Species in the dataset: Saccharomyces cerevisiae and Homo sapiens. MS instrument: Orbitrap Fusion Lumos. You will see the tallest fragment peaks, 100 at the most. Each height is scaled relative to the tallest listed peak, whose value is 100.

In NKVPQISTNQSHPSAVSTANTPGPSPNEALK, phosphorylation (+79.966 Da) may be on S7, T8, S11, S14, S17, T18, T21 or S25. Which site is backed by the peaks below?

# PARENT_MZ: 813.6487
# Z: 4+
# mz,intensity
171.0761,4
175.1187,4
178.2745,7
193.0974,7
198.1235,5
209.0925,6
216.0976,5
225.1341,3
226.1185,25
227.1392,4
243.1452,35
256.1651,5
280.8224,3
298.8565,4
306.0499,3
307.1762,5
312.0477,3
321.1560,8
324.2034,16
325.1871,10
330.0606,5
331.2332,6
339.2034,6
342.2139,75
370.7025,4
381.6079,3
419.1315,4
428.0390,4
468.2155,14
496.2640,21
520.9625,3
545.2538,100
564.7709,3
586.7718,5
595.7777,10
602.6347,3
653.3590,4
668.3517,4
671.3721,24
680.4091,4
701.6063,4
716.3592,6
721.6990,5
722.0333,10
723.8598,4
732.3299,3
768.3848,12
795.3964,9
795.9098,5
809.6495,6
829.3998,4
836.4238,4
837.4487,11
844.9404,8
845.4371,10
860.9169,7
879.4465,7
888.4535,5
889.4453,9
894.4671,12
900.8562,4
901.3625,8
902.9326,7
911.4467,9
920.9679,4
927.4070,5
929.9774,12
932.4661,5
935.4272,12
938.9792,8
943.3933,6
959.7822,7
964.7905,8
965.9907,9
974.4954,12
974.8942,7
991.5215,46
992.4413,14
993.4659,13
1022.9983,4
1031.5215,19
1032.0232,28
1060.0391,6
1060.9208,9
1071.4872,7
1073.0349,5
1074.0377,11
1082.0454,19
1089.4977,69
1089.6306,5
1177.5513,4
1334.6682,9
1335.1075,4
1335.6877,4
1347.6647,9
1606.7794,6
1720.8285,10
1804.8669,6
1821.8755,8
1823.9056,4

S25 is the modified position, so the peptide reads NKVPQISTNQSHPSAVSTANTPGPS(ph)PNEALK. S25 accounts for y10 2+ at 545.2538, b21 2+ at 1082.0454 and y10 at 1089.4977, which T21 cannot do. When tested against y10 2+ at 545.2538, b20 2+ at 1031.5215 and y10 at 1089.4977, the placement at S25 holds and the placement at T18 does not. The ion evidence from y10 2+ at 545.2538, b20 2+ at 1031.5215 and y10 at 1089.4977 matches a modified S25 and not a modification on S17.

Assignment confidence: confident, 99%
Fragment matches: 216.0976 is internal TN; 225.1341 is b2-H2O; 226.1185 is b2-NH3; 243.1452 is b2; 324.2034 is b3-H2O; 325.1871 is b3-NH3; 331.2332 is y3; 339.2034 is internal PQI; 342.2139 is b3; 370.7025 is y7-H3PO4 2+; 419.1315 is internal PGPS(ph); 468.2155 is y8 2+; 496.2640 is y10-H3PO4 2+; 545.2538 is y10 2+; 586.7718 is y11-H2O 2+; 595.7777 is y11 2+; 653.3590 is y6-H2O; 671.3721 is y6; 680.4091 is b6; 721.6990 is b21 3+; 722.0333 is b21 3+ isotope; 795.3964 is b15 2+; 795.9098 is b15 2+ isotope; 836.4238 is b16-NH3 2+; 837.4487 is y8-H3PO4; 844.9404 is b16 2+; 845.4371 is b16 2+ isotope; 879.4465 is b17-H2O 2+; 888.4535 is b17 2+; 894.4671 is y9-H3PO4; 929.9774 is b18-H2O 2+; 935.4272 is y8; 938.9792 is b18 2+; 965.9907 is b19-NH3 2+; 974.4954 is b19 2+; 991.5215 is y10-H3PO4; 992.4413 is y9; 1022.9983 is b20-NH3 2+; 1031.5215 is b20 2+; 1032.0232 is b20 2+ isotope; 1071.4872 is y21 2+; 1073.0349 is b21-H2O 2+; 1082.0454 is b21 2+; 1089.4977 is y10; 1334.6682 is b12; 1335.6877 is b12 isotope; 1347.6647 is b27-H3PO4 2+